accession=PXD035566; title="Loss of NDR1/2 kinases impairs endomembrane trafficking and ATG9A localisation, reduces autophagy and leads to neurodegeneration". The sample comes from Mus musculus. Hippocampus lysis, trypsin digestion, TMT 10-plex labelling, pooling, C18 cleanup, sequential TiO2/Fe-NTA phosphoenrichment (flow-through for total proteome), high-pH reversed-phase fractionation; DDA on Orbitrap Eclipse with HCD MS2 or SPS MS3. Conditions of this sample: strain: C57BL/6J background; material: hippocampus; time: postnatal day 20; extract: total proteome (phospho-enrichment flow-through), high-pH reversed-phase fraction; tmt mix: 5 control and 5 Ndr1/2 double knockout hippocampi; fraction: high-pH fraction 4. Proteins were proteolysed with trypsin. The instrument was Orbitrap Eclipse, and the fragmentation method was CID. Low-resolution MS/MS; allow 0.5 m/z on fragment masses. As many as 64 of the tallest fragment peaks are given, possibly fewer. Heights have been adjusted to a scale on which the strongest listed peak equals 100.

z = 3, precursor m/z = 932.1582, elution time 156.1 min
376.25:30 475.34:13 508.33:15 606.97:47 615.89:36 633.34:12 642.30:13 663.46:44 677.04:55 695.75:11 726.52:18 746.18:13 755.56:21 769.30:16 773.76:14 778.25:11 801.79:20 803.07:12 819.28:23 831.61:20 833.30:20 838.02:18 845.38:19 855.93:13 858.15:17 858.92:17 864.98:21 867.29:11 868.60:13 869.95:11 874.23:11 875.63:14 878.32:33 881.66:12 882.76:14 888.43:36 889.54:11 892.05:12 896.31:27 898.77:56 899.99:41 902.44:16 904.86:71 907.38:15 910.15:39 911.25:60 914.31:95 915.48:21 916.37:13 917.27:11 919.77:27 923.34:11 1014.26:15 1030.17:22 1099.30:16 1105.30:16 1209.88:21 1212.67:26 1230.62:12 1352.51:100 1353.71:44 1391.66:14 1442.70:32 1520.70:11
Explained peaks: 508.33 (y4); 615.89 (b9^2+); 642.30 (b4); 677.04 (y12^2+); 726.52 (y13^2+); 755.56 (b5); 833.30 (y15^2+); 882.76 (y16^2+); 1014.26 (b17^2+); 1230.62 (b9); 1352.51 (y12); 1442.70 (b11)
Proposed peptide: [+229.1629]-IEGLLC[+57.0215]DVTLVPGDGEEIFPVHR (strong)
Modifications: a TMT 6/10/11-plex tag on the N-terminus and carbamidomethylation on C6
Monoisotopic mass: 2793.4574 Da
Precursor mass error: -1.7 ppm
Share of listed intensity explained: 22%
Backbone bonds with an ion: 9 of 22
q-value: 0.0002
Protein: Kelch-like protein 9 (Klhl9, Q6ZPT1)
Organism: Mus musculus